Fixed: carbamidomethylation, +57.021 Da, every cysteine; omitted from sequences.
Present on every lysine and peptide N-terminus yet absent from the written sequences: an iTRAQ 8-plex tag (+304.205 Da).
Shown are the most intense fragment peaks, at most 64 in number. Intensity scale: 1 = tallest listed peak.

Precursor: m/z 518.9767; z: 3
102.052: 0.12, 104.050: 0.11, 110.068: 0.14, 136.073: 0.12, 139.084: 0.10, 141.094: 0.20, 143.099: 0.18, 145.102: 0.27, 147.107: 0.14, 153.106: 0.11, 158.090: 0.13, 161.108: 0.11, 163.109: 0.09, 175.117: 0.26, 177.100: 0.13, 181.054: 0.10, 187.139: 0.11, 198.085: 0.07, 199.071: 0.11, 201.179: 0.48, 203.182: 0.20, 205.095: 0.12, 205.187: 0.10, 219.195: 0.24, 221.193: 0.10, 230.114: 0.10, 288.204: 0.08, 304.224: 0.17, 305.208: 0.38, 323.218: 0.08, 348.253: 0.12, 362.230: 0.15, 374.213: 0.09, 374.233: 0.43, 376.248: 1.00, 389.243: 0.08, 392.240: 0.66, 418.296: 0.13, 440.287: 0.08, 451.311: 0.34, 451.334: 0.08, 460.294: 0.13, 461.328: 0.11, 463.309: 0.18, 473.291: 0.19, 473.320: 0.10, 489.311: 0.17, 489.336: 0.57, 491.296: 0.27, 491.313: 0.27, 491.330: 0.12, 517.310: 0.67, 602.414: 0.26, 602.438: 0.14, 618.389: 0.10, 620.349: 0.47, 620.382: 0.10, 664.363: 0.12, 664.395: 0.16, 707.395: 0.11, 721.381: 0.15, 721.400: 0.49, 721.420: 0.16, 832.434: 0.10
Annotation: 451.311 is y1, 376.248 is b1, 489.336 is b2, 602.414 is b3, 348.253 is a1, 104.050 is imm(M)
Candidate: AILMENQK
Confidence: likely, 80%
Not ruled out: AIIVDQCK - long shot, 5%
Neutral mass: 1553.908 Da

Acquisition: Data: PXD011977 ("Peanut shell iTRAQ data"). Organism of origin: Arachis hypogaea. Recorded for this sample: run type: fraction series; material: shell; extract: high-pH reversed-phase peptide fraction; itraq channels: mixed treatment conditions. The protease here was trypsin. Which instrument? TripleTOF 5600.